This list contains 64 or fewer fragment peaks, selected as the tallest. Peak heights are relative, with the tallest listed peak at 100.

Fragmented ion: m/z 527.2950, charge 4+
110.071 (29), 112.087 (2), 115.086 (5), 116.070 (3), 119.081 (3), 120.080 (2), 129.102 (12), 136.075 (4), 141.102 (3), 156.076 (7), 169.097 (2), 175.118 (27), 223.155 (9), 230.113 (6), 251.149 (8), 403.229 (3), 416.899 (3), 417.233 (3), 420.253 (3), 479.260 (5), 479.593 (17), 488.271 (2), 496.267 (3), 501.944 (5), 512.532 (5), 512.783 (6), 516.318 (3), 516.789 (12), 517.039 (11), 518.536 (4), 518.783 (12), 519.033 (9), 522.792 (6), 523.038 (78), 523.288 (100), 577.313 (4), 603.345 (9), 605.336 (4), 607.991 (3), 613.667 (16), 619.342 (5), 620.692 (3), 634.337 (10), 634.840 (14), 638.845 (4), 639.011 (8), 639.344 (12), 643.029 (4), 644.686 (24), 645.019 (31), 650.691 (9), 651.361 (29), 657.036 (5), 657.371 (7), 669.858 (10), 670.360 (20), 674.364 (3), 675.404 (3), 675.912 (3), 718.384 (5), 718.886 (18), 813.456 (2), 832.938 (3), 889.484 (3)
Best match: HLLRYRNWHARSLLDR - 0.99
Modifications: none
Error: +0.1 ppm
Intensity explained: 58%
Bonds covered: 10 of 15
Observed mass: 2105.151 Da
Labelled peaks: 110.071 is immonium H | 112.087 is immonium R-NH3 | 136.075 is immonium Y | 175.118 is y1 | 223.155 is a2 | 251.149 is b2 | 403.229 is y3 | 420.253 is b6²⁺ | 501.944 is b11³⁺ | 516.318 is y4 | 522.792 is prec-H2O⁴⁺ | 523.038 is prec-NH3⁴⁺ | 523.288 is prec-NH3⁴⁺ M+1 | 577.313 is y9²⁺ | 603.345 is y5 | 619.342 is y14³⁺ | 634.337 is y10²⁺ | 634.840 is y10²⁺ M+1 | 638.845 is b9²⁺ | 644.686 is b15³⁺ | 645.019 is b15³⁺ M+1 | 657.036 is y15³⁺ | 657.371 is y15³⁺ M+1 | 674.364 is b10²⁺ | 813.456 is y7-NH3

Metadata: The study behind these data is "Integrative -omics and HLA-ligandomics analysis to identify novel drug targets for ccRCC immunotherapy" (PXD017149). This sample is of Homo sapiens origin. The sample: material: tumor tissue; clinical group: clear cell renal cell carcinoma; extract: HLA class II peptides (Tü39 and L243 immunoprecipitation). Peptides analyzed as is, no protease digest. Instrument: LTQ Orbitrap (fragmentation by HCD).